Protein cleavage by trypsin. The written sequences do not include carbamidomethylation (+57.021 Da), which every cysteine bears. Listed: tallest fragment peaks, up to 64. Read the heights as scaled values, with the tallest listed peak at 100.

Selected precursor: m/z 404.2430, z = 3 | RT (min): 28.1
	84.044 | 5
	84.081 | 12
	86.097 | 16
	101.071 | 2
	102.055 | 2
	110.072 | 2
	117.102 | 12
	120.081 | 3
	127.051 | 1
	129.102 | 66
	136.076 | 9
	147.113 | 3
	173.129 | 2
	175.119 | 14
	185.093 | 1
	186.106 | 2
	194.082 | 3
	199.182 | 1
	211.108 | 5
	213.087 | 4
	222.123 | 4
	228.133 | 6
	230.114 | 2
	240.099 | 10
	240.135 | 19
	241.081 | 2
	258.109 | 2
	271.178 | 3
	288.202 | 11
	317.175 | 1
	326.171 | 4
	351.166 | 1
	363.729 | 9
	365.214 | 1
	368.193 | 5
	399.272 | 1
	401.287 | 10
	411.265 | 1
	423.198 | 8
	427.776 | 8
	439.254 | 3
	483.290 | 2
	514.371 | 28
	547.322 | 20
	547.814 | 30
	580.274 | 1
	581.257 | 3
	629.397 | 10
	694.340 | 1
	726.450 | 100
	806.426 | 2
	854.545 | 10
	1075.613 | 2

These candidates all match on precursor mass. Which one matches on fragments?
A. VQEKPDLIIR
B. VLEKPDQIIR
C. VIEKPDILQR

A (VQEKPDLIIR). Tally of matched b and y ions: 10 for A, 3 for B and 1 for C.

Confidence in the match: high, 99%
Peak annotations: immonium E-18 at 84.044 | immonium K-17 at 84.081 | immonium L/I at 86.097 | immonium Q at 101.071 | immonium E at 102.055 | y1 at 175.119 | internal PD-28 at 185.093 | b2-17 at 211.108 | internal PD at 213.087 | b2 at 228.133 | internal QE-28 at 230.114 | internal QE-18 at 240.099 | internal QE at 258.109 | y2-17 at 271.178 | y2 at 288.202 | internal PDL at 326.171 | y6^2 at 363.729 | y3 at 401.287 | y7^2 at 427.776 | internal PDLI at 439.254 | y8-18^2 at 483.290 | y4 at 514.371 | y9-18^2 at 547.322 | y9-17^2 at 547.814 | y5 at 629.397 | y6 at 726.450 | y7 at 854.545